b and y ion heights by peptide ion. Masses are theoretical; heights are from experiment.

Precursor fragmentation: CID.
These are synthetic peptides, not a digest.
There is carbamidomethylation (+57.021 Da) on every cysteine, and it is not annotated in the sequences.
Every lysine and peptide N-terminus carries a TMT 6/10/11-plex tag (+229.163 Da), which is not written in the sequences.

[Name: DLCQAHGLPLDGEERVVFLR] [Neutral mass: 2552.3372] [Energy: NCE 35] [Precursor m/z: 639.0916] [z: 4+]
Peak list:
263.841|1 y6+++;288.203|2 y2;345.197|4 b1;349.870|1 y8+++;395.258|14 y6++;435.271|4 y3;458.281|8 b2;459.780|60 y7++
477.737|32 b6++;506.248|83 b7++;514.959|6 y13+++;524.301|7 y8++;534.340|8 y4;552.812|98 y9++;562.790|61 b8++;579.653|43 y15+++
603.332|35 y16+++;610.325|61 y10++;611.316|80 b9++;618.312|52 b3;633.408|22 y5;666.867|5 y11++;667.858|12 b10++;674.009|7 b16+++
699.362|8 y18+++;707.032|6 b17+++;715.394|81 y12++;725.372|61 b11++;737.056|9 y19+++;746.370|20 b4;753.882|7 b12++;756.054|21 b18+++
771.936|19 y13++;789.509|6 y6;793.749|22 b19+++;800.446|100 y14++;817.408|44 b5;818.404|37 b13++;868.976|17 y15++;882.925|3 b14++
904.494|7 y16++;918.552|2 y7;954.466|3 b6;968.524|1 y17++;1010.510|1 b16++;1011.488|3 b7;1047.595|1 y8;1048.539|3 y18++
1104.616|2 y9;1124.572|9 b8;1133.578|2 b18++

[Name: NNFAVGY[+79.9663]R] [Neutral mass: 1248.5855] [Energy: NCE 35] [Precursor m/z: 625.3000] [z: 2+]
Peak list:
344.213|24 b1;396.676|1 y6++;418.149|6 y2;458.256|62 b2;475.170|43 y3;574.238|36 y4;605.324|33 b3;645.276|33 y5
676.362|79 b4;775.430|100 b5;792.344|36 y6;832.451|29 b6;906.387|34 y7;1075.481|29 b7

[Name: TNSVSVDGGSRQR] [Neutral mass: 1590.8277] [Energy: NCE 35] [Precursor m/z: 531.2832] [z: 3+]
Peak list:
175.119|5 y1;230.143|4 y3++;273.659|1 y4++;302.170|4 y5++;303.178|7 y2;330.680|100 y6++;331.218|37 b1;388.194|9 y7++
437.728|2 y8++;445.261|4 b2;481.244|6 y9++;546.311|1 y4;574.294|2 y11++;603.332|2 y5;631.361|18 b4;645.336|9 b11++
660.354|5 y6;709.365|13 b12++;718.393|33 b5;775.381|2 y7;817.462|4 b6;932.489|40 b7;961.481|1 y9

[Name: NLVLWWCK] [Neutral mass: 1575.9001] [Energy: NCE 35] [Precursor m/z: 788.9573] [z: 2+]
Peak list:
344.213|38 b1;376.276|21 y1;457.297|61 b2;511.278|3 y5++;536.306|41 y2;556.366|94 b3;617.354|2 y7++;669.450|86 b4
722.386|92 y3;855.529|42 b5;908.465|94 y4;1021.549|100 y5;1041.608|16 b6;1120.617|38 y6;1201.639|8 b7;1233.702|15 y7

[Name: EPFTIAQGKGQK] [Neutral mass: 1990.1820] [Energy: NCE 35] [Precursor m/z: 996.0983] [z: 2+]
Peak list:
359.213|11 b1;376.276|3 y1;504.334|1 y2;561.356|5 y3;587.869|2 y7++;603.334|3 b3;644.411|1 y8++;694.935|3 y9++
704.382|8 b4;715.924|2 b9++;808.464|9 b11++;817.466|100 b5;888.503|9 b6;918.614|12 y4;975.635|13 y5;1016.561|6 b7
1073.583|1 b8;1103.694|7 y6;1174.731|21 y7;1287.815|6 y8;1388.863|5 y9;1430.841|5 b9;1487.862|1 b10;1535.931|1 y10
1615.921|5 b11;1632.984|24 y11

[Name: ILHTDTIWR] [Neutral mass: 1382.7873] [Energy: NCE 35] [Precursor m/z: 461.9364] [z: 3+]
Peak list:
175.119|1 y1;297.202|5 b3++;343.254|1 b1;347.726|5 b4++;361.198|1 y2;396.206|3 y6++;405.240|6 b5++;455.763|100 b6++
474.282|1 y3;512.305|1 b7++;575.330|5 y4;593.397|3 b3;605.345|1 b8++;690.357|4 y5;791.405|4 y6

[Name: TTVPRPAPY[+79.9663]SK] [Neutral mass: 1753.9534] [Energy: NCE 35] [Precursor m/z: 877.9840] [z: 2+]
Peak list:
331.218|7 b1;376.276|14 y1;432.266|25 b2;463.308|4 y2;476.793|3 b7++;486.244|2 y6++;525.319|1 b8++;531.334|44 b3
564.294|12 y7++;612.821|65 y8++;628.387|2 b4;646.834|2 b9++;662.355|26 y9++;690.350|2 b10++;706.337|6 y3;712.879|21 y10++
784.488|48 b5;803.390|100 y4;952.578|71 b7;971.480|62 y6;1127.581|9 y7;1224.634|79 y8;1323.702|14 y9;1379.692|7 b10
1424.750|8 y10

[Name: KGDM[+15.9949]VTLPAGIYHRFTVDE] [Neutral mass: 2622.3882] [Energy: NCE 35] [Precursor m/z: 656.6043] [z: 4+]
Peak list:
263.087|3 y2;380.242|14 b3++;452.220|4 y7++;453.760|3 b4++;463.203|2 y4;503.294|2 b5++;506.596|3 y13+++;533.751|5 y8++
553.818|7 b6++;573.302|2 y15+++;587.428|7 b1;590.293|2 y9++;610.272|16 y5;618.804|3 y10++;620.015|100 b13+++;672.048|11 b14+++
694.405|4 b9++;702.849|6 y12++;721.071|6 b15+++;722.915|35 b10++;754.754|13 b16+++;759.477|2 b3;766.373|11 y6;779.457|13 b11++
787.777|13 b17+++;826.119|25 b18+++;859.449|2 y15++;860.989|5 b12++;903.432|11 y7;906.512|2 b4;932.967|5 y16++;1066.495|8 y8
1219.712|2 b7;1236.601|1 y10

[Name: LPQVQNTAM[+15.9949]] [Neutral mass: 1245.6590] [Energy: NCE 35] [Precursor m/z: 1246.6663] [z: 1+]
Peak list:
452.181|1 y4;568.366|15 b3;580.240|3 y5;667.434|30 b4;679.308|4 y6;795.493|38 b5;904.419|100 y8;909.536|35 b6
1010.583|56 b7;1081.620|99 b8

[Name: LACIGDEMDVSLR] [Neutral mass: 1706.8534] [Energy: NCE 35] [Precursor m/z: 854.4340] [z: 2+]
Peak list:
288.203|2 y2;343.254|22 b1;375.235|6 y3;414.291|20 b2;474.303|100 y4;574.322|38 b3;589.330|5 y5;687.406|23 b4
720.371|22 y6;744.428|11 b5;859.455|45 b6;964.440|6 y8;988.497|24 b7;1021.462|35 y9;1119.538|8 b8;1134.546|15 y10
1234.565|88 b9;1294.577|17 y11;1333.633|11 b10;1365.614|32 y12;1420.665|6 b11;1533.749|5 b12